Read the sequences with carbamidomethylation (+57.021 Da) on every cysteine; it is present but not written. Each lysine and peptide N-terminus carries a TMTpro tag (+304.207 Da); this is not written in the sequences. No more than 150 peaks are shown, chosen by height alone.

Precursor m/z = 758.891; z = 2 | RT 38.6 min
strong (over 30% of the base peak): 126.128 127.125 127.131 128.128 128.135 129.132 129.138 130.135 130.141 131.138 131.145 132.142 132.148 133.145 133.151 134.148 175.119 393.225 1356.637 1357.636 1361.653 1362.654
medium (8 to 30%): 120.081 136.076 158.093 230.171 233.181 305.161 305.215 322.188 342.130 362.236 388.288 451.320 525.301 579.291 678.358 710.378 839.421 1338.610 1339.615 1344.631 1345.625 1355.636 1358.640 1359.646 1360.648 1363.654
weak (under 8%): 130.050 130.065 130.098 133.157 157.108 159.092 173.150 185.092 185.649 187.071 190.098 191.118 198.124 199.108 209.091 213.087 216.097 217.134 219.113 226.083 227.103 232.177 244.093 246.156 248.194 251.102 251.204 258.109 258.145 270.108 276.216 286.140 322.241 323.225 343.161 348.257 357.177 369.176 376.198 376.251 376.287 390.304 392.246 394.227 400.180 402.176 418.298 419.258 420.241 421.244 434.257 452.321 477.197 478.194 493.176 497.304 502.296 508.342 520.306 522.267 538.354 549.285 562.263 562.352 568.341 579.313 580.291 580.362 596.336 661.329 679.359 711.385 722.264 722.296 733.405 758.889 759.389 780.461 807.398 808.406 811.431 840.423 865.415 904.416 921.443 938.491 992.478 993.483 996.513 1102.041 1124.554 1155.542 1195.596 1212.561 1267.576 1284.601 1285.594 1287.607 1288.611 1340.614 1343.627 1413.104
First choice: GYANEVGEAFR [very strong]
Chemical formula: C61[13C]7H102N16[15N]2O21
Monoisotopic mass: 1515.7642 Da
Explained intensity: 76%
Bond coverage: 10 of 10
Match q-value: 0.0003
Protein's organism: Rattus norvegicus
Observed mass: 1515.767 Da
Stretches of unproven order: none
Peak assignments: 120.081: imm(F), 126.128: reporter ion, 127.125: reporter ion, 127.131: reporter ion, 128.128: reporter ion, 128.135: reporter ion, 129.132: reporter ion, 129.138: reporter ion, 130.135: reporter ion, 130.141: reporter ion, 131.138: reporter ion, 131.145: reporter ion, 132.142: reporter ion, 132.148: reporter ion, 133.145: reporter ion, 133.151: reporter ion, 133.157: reporter ion, 134.148: reporter ion, 136.076: imm(Y), 157.108: y1-H2O, 158.093: y1-NH3, 175.119: y1, 187.071: int. GE, 191.118: int. AF-CO, 216.097: int. NE-CO, 219.113: int. AF, 226.083: int. NE-H2O, 244.093: int. NE, 258.109: int. GEA, 286.140: int. EVG, 305.161: y2-NH3, 305.215: tag ion, 322.188: y2, 343.161: int. NEV, 357.177: int. VGEA, 362.236: b1, 376.198: y3-NH3, 393.225: y3, 394.227: y3 iso1, 400.180: int. NEVG, 478.194: int. YANE, 497.304: a2, 522.267: y4, 525.301: b2, 562.263: y5-NH3, 568.341: a3, 579.291: y5, 580.291: y5 iso1, 596.336: b3, 661.329: y6-NH3, 678.358: y6, 679.359: y6 iso1, 710.378: b4, 711.385: b4 iso1, 758.889: precursor++, 759.389: precursor++ iso1, 807.398: y7, 808.406: y7 iso1, 811.431: a5, 839.421: b5, 840.423: b5 iso1, 904.416: y8-NH3, 921.443: y8, 938.491: b6, 992.478: y9, 993.483: y9 iso1, 1124.554: b8, 1155.542: y10, 1195.596: b9

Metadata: Derived from Rattus norvegicus. Sample details: material: whole brain. Proteins were proteolysed with trypsin. Precursors were fragmented using HCD; instrument: Orbitrap Fusion.